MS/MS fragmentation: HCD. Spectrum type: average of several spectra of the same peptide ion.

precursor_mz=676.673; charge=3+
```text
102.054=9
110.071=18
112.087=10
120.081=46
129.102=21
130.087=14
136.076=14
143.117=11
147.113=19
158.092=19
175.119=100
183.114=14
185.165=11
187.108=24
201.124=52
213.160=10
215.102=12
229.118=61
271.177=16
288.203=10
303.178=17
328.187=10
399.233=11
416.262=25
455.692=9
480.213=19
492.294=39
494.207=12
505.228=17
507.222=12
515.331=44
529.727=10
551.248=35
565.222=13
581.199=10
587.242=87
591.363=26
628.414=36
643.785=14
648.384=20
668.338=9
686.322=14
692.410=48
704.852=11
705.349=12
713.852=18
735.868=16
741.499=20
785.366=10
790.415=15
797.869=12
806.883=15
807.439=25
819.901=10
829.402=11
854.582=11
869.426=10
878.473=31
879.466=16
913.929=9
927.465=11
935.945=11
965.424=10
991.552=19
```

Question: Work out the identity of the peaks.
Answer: y1 175.12, y2 288.20, y4 492.29, y5 591.36, y6 692.41, y7 807.44, y8 878.47, y9 991.55, b2 229.12, b3 328.19, y1-NH3 158.09, y2-NH3 271.18, y7-NH3 790.42, y15-NH3²⁺ 806.88, a2 201.12, internal VL-CO 185.17, internal DV-CO 187.11, internal VL 213.16, internal DV 215.10, immonium R-NH3 112.09, immonium F 120.08, y8 iso1 879.47

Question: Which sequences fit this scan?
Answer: IDVADVGETVLADTVGFIR with a potassium ion in place of a proton (+37.956 Da) (unlocalised)
Conf.: 0.99

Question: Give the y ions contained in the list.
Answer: y1, y2, y4, y5, y6, y7, y8 and y9.